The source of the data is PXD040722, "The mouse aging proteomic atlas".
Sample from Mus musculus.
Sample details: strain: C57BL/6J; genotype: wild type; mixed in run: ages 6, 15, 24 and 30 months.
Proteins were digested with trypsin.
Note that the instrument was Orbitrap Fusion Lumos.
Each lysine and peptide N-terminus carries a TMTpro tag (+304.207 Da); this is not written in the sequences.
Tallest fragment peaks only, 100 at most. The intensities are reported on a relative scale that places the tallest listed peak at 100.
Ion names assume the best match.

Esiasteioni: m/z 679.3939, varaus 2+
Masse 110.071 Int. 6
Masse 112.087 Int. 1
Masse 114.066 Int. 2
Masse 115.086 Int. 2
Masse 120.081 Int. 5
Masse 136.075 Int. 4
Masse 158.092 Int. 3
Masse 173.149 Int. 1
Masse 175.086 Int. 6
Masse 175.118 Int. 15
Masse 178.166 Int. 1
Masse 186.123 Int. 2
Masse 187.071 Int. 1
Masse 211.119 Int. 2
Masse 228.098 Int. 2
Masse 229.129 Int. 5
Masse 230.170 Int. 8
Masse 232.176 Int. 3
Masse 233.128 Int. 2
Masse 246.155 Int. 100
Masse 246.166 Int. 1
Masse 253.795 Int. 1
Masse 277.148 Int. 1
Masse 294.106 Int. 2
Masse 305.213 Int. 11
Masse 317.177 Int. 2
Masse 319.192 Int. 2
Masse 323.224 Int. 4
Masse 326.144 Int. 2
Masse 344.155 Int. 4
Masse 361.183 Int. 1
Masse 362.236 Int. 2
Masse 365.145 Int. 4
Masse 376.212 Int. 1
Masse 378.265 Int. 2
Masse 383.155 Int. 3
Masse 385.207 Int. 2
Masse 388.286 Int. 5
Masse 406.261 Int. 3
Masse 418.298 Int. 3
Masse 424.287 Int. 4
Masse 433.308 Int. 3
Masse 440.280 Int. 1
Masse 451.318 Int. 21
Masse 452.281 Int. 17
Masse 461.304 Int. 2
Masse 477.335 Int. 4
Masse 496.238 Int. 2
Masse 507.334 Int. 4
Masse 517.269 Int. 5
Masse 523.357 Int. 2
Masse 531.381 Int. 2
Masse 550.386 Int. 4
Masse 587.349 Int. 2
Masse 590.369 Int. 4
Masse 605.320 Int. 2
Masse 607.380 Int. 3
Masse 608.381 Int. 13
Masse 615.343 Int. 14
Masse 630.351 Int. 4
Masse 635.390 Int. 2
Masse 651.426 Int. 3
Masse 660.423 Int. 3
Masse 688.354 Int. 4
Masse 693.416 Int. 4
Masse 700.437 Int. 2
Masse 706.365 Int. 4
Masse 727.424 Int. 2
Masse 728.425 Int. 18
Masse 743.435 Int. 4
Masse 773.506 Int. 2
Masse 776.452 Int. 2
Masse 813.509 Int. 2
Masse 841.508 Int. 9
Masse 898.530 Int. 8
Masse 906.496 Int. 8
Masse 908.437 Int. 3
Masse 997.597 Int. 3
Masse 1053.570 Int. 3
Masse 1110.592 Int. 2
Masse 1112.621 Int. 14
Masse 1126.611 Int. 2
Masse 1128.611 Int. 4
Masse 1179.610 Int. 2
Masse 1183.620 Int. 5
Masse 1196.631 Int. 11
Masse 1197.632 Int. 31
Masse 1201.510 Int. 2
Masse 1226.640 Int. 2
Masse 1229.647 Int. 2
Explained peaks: 175.118 (y1 +R), 246.155 (y2 +A), 361.183 (y3 +D), 517.269 (y5 +GV), 630.351 (y6 +L), 743.435 (y7 +L), 906.496 (y8 +Y), 452.281 (b1 +F), 615.343 (b2 +Y), 728.425 (b3 +L), 841.508 (b4 +L), 898.530 (b5 +G), 997.597 (b6 +V), 1112.621 (b7 +D), 158.092 (y1-17), 229.129 (y2-17), 344.155 (y3-17), 424.287 (a1), 587.349 (a2), 700.437 (a3), 813.509 (a4), 187.071 (internal DA), 385.207 (internal LGVD), 112.087 (imm(R-17)), 120.081 (imm(F)), 136.075 (imm(Y)), 305.213 (intact tag)
Rank 1: FYLLGVDAR 0.99
Molecular formula: C58[13C]7H101N13[15N]2O16; Error: +0.5 ppm; Explained intensity: 53%; Protein: Sarcosine dehydrogenase, mitochondrial (Sardh, Q99LB7); Neutral mass: 1356.773 Da